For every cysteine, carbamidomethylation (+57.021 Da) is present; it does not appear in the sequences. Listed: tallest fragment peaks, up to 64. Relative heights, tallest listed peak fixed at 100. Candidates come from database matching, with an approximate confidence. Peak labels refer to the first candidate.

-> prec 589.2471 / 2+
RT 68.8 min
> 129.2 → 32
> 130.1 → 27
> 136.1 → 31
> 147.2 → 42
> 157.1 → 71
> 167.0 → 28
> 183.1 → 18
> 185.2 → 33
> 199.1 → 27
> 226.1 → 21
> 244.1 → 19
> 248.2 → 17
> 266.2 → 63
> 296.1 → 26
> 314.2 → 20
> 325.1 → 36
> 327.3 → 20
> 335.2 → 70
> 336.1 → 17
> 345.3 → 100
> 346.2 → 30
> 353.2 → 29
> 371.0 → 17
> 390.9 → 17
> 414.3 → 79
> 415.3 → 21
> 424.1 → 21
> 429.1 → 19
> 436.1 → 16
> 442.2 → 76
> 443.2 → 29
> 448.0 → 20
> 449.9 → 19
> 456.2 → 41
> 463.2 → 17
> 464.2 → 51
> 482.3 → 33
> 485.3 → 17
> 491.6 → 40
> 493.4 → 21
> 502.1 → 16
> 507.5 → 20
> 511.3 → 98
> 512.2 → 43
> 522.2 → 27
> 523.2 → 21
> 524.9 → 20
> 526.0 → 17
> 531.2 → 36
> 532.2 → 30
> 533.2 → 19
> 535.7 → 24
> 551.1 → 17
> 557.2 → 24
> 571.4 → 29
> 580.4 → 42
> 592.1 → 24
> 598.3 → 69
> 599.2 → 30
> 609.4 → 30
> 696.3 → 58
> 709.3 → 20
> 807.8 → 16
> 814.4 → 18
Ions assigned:
129.2: y1-H2O
147.2: y1
248.2: b3-H2O or y2
266.2: b3
335.2: b4-H2O
345.3: y3
353.2: b4
414.3: y4-H3PO4
415.3: y4-H3PO4 isotope
464.2: b5-H2O
482.3: b5
511.3: y5-H3PO4
580.4: p-H2O²⁺
598.3: y6-H3PO4
599.2: y6-H3PO4 isotope
609.4: y5
696.3: y6
814.4: y8-H3PO4
Potential peptides:
  [Gln->pyro-Glu]-QGPSESPS[Phospho]PTK, 98%
Mods: cyclisation to pyroglutamate on the N-terminus and phosphorylation on S8; Chemical formula: C46H73N12O22P; Precursor mass error: +8.2 ppm; Bond coverage: 6 of 10; Protein match: Factor arrest protein 8 (FAR8, Q05040); Protein positions: 160-170; Residues whose order the peaks leave open: Q1-P3, P7-S8, P9-T10

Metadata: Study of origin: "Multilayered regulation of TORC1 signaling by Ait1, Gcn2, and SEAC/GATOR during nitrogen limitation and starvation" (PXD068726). The sample comes from Saccharomyces cerevisiae. Proteins reduced/alkylated (TCEP, iodoacetamide), digested with LysC then trypsin, C18 desalted, phosphopeptides enriched with Ti(IV)-IMAC (flow-through kept for total protein); label-free LC-MS/MS on Orbitrap Fusion Lumos. Digestion of the proteins employed trypsin. Acquired on Orbitrap Fusion Lumos. Fragment tolerance: 0.5 m/z.